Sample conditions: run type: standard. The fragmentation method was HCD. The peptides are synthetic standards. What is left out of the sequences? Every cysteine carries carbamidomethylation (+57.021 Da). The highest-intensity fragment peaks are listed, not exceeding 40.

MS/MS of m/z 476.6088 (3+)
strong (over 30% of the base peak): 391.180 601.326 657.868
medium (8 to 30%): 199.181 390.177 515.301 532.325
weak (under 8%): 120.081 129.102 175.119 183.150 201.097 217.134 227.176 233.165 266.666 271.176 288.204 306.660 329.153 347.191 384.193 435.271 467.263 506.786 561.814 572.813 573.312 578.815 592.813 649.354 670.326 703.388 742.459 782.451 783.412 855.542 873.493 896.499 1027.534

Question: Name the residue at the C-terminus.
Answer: That is arginine (R).

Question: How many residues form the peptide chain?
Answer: It has 13 residues.

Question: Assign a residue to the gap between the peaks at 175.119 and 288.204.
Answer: That is a gap of 113.085, so it matches leucine or isoleucine (L/I) (residue mass 113.084).

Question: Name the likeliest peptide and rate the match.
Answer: LLGDRGLGNPFLR
Certainty: confident, 99%

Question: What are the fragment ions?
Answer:
y1 +R: 175.119
y2 +L: 288.204
y3 +F: 435.271
y4 +P: 532.325
y4(2+): 266.666
y6 +GN: 703.388
y8 +GL: 873.493
y9(2+) +R: 515.301
y10(2+) +D: 572.813
y11(2+) +G: 601.326
y12(2+) +L: 657.868
b2 +LL: 227.176
b8: 782.451
b9 +N: 896.499
y2-NH3: 271.176
y9-NH3(2+): 506.786
y11-NH3(2+): 592.813
y12-NH3(2+): 649.354
a2: 199.181
immonium F: 120.081
y10(2+)+i: 573.312

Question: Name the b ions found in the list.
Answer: b2, b8 and b9.